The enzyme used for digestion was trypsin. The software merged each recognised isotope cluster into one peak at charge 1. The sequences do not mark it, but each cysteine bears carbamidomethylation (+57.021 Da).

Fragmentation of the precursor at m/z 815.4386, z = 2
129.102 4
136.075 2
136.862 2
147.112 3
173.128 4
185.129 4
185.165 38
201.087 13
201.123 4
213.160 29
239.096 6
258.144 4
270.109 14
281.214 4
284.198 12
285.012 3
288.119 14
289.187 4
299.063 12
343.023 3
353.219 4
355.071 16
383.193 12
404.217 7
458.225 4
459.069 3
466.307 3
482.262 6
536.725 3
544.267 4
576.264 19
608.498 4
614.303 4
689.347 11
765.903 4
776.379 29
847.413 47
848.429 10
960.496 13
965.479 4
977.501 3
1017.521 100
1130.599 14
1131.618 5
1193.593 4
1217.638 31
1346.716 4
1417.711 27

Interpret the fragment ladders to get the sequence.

With m/z 815.4386 and charge 2+, the precursor has a neutral mass of 1628.863 Da.

Series: y; read from: C-terminus; start: water plus a proton (19.018):
y1 147.112: +128.094 = K
y3 289.187: +142.075 = maybe A + A
y4 404.217: +115.030 = D
y6 576.264: +172.047 = a gap that fits D + G (order open)
y7 689.347: +113.083 = L/I
y8 776.379: +87.032 = S
y9 847.413: +71.034 = A
y10 960.496: +113.083 = L/I
y11 1017.521: +57.025 = G
y12 1130.599: +113.078 = L/I
y13 1217.638: +87.039 = S
y15 1417.711: +200.073 = a gap that fits A + E (order open)
Remainder from the last y ion to MH+: 212.16 = a gap that fits L/I + V (order open)

Here is the b series, read from the N-terminus and starting from a proton (1.007):
b2 213.160: +212.153 = a gap that fits L/I + V (order open)
b3 284.198: +71.038 = A

The complement of y 1217.638 lies 129.04 from b 284.198: E

Sequence with mass gaps: (212.153 Da)AESLGLASL(172.047 Da)D(142.075 Da)K. I and L are not distinguished.

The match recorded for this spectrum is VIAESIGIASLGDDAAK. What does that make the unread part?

VI weighs 212.152, for the gap of 212.153.
GD weighs 172.048, for the gap of 172.047.
AA weighs 142.074, for the gap of 142.075.
Its calculated mass is 1628.862 Da, and the precursor gives 1628.863.

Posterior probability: 99%
Fragment matches: y11 (1017.521) | y9 (847.413) | a2 (185.165) | y13 (1217.638) | y8 (776.379) | b2 (213.160) | y15 (1417.711) | y6 (576.264) | internal AES-H2O (270.109) | y12 (1130.599) | internal AES (288.119) | internal AE (201.087) | y10 (960.496) | b3 (284.198) | y7 (689.347) | y4 (404.217) | b5-H2O (482.262) | y3 (289.187) | internal IA (185.129) | internal SIG (258.144) | y16++ (765.903) | y2-NH3 (201.123) | y1-H2O (129.102) | y1 (147.112)